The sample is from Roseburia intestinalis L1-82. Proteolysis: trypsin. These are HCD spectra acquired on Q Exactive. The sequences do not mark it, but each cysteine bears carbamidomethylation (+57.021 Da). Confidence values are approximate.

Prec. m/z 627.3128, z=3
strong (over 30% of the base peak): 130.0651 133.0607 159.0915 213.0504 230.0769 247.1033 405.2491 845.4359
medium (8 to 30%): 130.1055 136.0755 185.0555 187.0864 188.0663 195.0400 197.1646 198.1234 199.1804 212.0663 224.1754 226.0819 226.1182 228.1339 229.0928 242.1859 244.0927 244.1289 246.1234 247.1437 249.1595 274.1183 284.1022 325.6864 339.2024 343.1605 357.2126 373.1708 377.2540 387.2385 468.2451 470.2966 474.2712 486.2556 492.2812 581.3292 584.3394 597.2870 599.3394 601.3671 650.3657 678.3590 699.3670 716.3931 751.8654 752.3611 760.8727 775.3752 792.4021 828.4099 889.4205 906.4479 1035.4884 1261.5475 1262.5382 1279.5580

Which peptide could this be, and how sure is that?
- KLYSWNNEEDKLINN, 0.99

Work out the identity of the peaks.
mz,ion
133.0607,y1
247.1033,y2
601.3671,y5
716.3931,y6
845.4359,y7
242.1859,b2
405.2491,b3
492.2812,b4
678.3590,b5
792.4021,b6
906.4479,b7
1035.4884,b8
1279.5580,b10
760.8727,b12^2
229.0928,y2-H2O
230.0769,y2-NH3
343.1605,y3-NH3
584.3394,y5-NH3
699.3670,y6-NH3
828.4099,y7-NH3
224.1754,b2-H2O
387.2385,b3-H2O
474.2712,b4-H2O
775.3752,b6-NH3
889.4205,b7-NH3
1261.5475,b10-H2O
1262.5382,b10-NH3
751.8654,b12-H2O^2
752.3611,b12-NH3^2
377.2540,a3
650.3657,a5
226.0819,internal NE-H2O
228.1339,internal IN
244.0927,internal NE
244.1289,internal DK
246.1234,internal SW-CO
274.1183,internal SW
357.2126,internal DKL
373.1708,internal EDK
470.2966,internal DKLI
486.2556,internal EDKL
136.0755,immonium Y
159.0915,immonium W